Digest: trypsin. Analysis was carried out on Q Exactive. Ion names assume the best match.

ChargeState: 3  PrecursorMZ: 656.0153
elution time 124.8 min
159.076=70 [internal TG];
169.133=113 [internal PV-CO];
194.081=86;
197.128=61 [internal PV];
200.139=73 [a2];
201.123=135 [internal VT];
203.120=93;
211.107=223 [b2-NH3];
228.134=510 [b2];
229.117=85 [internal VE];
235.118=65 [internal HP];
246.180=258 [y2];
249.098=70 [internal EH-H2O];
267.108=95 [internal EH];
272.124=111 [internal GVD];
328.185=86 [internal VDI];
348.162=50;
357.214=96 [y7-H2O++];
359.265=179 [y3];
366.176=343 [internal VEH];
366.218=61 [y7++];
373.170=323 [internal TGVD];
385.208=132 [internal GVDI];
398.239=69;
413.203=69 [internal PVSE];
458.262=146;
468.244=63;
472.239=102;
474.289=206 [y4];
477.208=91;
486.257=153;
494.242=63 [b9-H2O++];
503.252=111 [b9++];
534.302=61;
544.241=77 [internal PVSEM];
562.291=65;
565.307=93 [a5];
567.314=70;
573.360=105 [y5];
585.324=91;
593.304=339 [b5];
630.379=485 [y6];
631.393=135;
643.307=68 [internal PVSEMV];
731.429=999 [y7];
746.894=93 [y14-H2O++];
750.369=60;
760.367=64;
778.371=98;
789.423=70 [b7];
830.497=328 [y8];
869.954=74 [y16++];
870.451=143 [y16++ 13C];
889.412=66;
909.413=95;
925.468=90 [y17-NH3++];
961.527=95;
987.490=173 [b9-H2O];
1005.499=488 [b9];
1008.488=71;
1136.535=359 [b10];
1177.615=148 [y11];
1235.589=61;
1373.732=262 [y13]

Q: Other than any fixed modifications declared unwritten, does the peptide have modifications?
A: None.

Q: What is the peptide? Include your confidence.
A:
- VQVEHPVSEMVTGVDIVK (very strong)

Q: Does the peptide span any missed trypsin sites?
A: None present.